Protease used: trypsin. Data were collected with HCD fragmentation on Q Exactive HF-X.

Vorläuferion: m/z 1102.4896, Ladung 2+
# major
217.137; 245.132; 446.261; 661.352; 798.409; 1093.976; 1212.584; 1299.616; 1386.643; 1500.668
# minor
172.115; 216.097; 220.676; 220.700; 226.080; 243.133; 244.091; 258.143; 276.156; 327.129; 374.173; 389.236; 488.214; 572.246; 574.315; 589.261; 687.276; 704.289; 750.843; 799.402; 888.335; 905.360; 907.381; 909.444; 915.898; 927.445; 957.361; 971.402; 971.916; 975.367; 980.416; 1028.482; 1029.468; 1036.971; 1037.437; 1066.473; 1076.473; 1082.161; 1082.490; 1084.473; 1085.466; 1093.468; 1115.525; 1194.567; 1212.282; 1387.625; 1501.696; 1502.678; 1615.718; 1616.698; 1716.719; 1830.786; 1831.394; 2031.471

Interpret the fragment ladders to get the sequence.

The uncharged mass of the precursor at m/z 1102.4896 (2+) is 2202.965 Da.

y series read C-terminus first; origin at water plus a proton (19.018):
y2 276.156: +257.138 = a gap, perhaps E + K, or R + T
y3 389.236: +113.080 = L/I
y4 446.261: +57.025 = G
y5 574.315: +128.054 = Q
y6 661.352: +87.037 = S
y7 798.409: +137.057 = H
y8 927.445: +129.036 = E
y9 1028.482: +101.037 = T
y10 1115.525: +87.043 = S
y11 1212.584: +97.059 = P
y12 1299.616: +87.032 = S
y13 1386.643: +87.027 = S
y14 1500.668: +114.025 = N
y? 1830.786: +330.118 = a gap (residues unknown)
Last y -> MH+ (whole peptide): 373.19 = a gap (residues unknown)

From the N-terminus, the b series, with one proton (1.007) as its origin:
b2 245.132: +244.125 = a gap, perhaps F + P, or L/I + M
b3 374.173: +129.041 = E
b4 488.214: +114.041 = N
b5 589.261: +101.047 = T
b6 704.289: +115.028 = D
b8 905.360: +201.071 = a gap, perhaps N + S

Result: (244.125 Da)ENTDNSSPSTEHSQGL(257.138 Da), incomplete where a mass is shown. Leu and Ile weigh the same, so both are written L.

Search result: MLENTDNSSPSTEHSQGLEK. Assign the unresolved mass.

The gap of 244.125 is ML, calculated 244.125.
The gap of 257.138 is EK, calculated 257.138.
Peptide mass: 2202.970 Da (calculated).

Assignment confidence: 99%
Annotated peaks: 276.156 is y2 | 389.236 is y3 | 446.261 is y4 | 574.315 is y5 | 661.352 is y6 | 798.409 is y7 | 927.445 is y8 | 1028.482 is y9 | 1115.525 is y10 | 1212.584 is y11 | 1299.616 is y12 | 1386.643 is y13 | 1500.668 is y14 | 750.843 is y14++ | 1615.718 is y15 | 1830.786 is y17 | 915.898 is y17++ | 980.416 is y18++ | 1036.971 is y19++ | 245.132 is b2 | 374.173 is b3 | 488.214 is b4 | 589.261 is b5 | 704.289 is b6 | 905.360 is b8 | 258.143 is y2-H2O | 909.444 is y8-H2O | 1194.567 is y11-H2O | 907.381 is y17-NH3++ | 971.402 is y18-H2O++ | 971.916 is y18-NH3++ | 572.246 is b5-NH3 | 687.276 is b6-NH3 | 888.335 is b8-NH3 | 975.367 is b9-NH3 | 217.137 is a2 | 1093.468 is p-H2O++ | 1093.976 is p-NH3++ | 216.097 is internal NT | 226.080 is internal EN-H2O | 243.133 is internal LE | 244.091 is internal EN